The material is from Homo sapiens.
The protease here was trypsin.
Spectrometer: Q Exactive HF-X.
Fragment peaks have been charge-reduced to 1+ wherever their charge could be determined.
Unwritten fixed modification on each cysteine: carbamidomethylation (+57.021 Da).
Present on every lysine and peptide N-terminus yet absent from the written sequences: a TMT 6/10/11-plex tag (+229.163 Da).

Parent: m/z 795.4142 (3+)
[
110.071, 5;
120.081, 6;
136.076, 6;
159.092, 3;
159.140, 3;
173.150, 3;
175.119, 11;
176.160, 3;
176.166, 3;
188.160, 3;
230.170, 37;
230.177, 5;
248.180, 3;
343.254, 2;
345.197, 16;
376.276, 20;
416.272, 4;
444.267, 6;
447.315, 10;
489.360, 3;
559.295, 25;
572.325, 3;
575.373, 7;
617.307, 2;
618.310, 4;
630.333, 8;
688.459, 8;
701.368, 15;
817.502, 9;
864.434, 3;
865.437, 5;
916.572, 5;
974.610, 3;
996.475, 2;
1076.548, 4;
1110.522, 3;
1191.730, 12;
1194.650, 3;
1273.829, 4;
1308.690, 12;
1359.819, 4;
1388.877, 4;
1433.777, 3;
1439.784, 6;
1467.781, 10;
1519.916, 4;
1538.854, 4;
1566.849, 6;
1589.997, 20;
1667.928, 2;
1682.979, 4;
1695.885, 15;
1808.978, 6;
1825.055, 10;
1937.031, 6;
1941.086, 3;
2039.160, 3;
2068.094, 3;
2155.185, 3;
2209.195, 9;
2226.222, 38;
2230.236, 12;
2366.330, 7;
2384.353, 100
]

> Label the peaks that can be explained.
y1 at 175.12, y7 at 1194.65, y8 at 1308.69, b1 at 345.20, b2 at 444.27, b3 at 572.33, b4 at 701.37, b7 at 1076.55, a2 at 416.27, imm(F) at 120.08, imm(Y) at 136.08, imm(W) at 159.09, tag ion at 230.17

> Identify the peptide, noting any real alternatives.
  DVQEFIDNPKWYTDR (prob. 99%)

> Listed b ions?
b1, b2, b3, b4 and b7.

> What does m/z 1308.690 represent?
The peak at m/z 1308.690 is the ion y8, which here means the last 8 residues (NPKWYTDR), charge 1+.